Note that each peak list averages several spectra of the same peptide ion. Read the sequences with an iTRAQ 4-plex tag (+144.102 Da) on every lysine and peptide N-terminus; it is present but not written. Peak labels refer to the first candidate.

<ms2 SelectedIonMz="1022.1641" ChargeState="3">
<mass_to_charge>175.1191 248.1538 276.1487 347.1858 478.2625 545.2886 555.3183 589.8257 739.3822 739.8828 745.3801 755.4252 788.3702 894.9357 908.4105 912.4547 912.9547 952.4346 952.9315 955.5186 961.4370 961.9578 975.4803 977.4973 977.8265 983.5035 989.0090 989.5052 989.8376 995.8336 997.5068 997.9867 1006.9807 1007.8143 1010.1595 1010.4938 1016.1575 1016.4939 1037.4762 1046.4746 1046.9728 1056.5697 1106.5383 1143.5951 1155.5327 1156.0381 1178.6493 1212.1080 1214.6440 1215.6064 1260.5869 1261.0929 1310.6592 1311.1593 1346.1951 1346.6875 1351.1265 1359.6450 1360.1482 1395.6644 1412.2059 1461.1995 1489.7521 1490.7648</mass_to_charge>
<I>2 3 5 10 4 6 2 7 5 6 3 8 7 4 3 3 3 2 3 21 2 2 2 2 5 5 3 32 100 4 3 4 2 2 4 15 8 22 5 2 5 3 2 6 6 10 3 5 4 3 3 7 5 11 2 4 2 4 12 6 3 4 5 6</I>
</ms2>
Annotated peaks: 175.12 (y1); 745.38 (y6); 955.52 (y8); 478.26 (y8++); 1056.57 (y9); 1143.60 (y10); 1214.64 (y11); 1489.75 (y14); 894.94 (y17++); 1155.53 (y21++); 1359.65 (y25++); 276.15 (b1); 347.19 (b2); 545.29 (b4); 755.43 (b6); 555.32 (b9++); 788.37 (b13++); 961.44 (b17++); 1260.59 (b23++); 1106.54 (y21-H3PO4++); 1310.66 (y25-H3PO4++); 1351.13 (y25-NH3++); 1346.20 (y26-H3PO4++); 1178.65 (b10-H3PO4); 589.83 (b10-H3PO4++); 739.38 (b13-H3PO4++); 912.45 (b17-H3PO4++); 952.43 (b17-H2O++); 952.93 (b17-NH3++); 1046.47 (b19-H2O++); 1046.97 (b19-NH3++); 248.15 (a1); 989.51 (parent-H3PO4+++); 1016.16 (parent-H2O+++); 1016.49 (parent-NH3+++); 739.88 (b13-H3PO4++ iso1); 912.95 (b17-H3PO4++ iso1); 989.84 (parent-H3PO4+++ iso1); 1156.04 (y21++ iso1); 1261.09 (b23++ iso1); 1311.16 (y25-H3PO4++ iso1); 1346.69 (y26-H3PO4++ iso1); 1490.76 (y14 iso1)
Best candidate: MAPTPIPTRS(+79.97)PSDSSTASTPIAEQIER, probable, 95%
Chemical formula: C123[13C]3H211N35[15N]O48PS
Monoisotopic mass: 3063.4706 Da
Bonds covered: 14 of 26
Taxon: Mus musculus
Order not shown by the fragments: P3-T4, P5-I6, P7-R9, P11-D13, S14-T16, P20-I21, A22-E23, Q24-E26

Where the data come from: Origin (species): Mus musculus. Fragmented using HCD.